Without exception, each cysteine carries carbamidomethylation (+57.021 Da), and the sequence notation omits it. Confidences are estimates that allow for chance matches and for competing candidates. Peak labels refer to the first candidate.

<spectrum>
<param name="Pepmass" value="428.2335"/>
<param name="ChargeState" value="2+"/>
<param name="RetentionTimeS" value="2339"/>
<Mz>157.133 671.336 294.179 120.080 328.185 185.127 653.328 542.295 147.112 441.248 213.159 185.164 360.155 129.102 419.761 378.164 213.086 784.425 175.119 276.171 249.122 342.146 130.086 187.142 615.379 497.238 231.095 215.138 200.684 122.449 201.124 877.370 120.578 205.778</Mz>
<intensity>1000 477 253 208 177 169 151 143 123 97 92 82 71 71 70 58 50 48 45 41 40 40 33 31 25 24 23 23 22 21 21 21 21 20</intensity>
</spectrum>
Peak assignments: y1 +K 147.11, y2 +F 294.18, y3 +F 441.25, y4 +T 542.30, y5 +E 671.34, y6 +I 784.43, b2 +AI 185.13, y1-H2O 129.10, y1-NH3 130.09, y2-H2O 276.17, y5-H2O 653.33, a2 157.13, ET-H2O internal 213.09, ET internal 231.10, TF internal 249.12, ETF-H2O internal 360.16, ETF internal 378.16, imm F 120.08
Candidate: AIETFFK, 99%
Elemental formula: C42H62N8O11 | Monoisotopic mass: 854.4538 Da | Explained intensity: 81% | From protein: BTAF (TBP-associated factor) homolog (btf-1, G5EF07) | Organism: Caenorhabditis elegans | Precursor neutral mass: 854.452 Da | Stretches of unproven order: none

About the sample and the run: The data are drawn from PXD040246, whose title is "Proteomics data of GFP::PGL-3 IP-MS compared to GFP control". Organism of origin: Caenorhabditis elegans. Sample conditions: material: embryos; treatment: heat stress (26 °C); extract: GFP-Trap immunoprecipitation. The enzyme used for digestion was trypsin. Spectra were recorded on Orbitrap Exploris 480 using HCD fragmentation.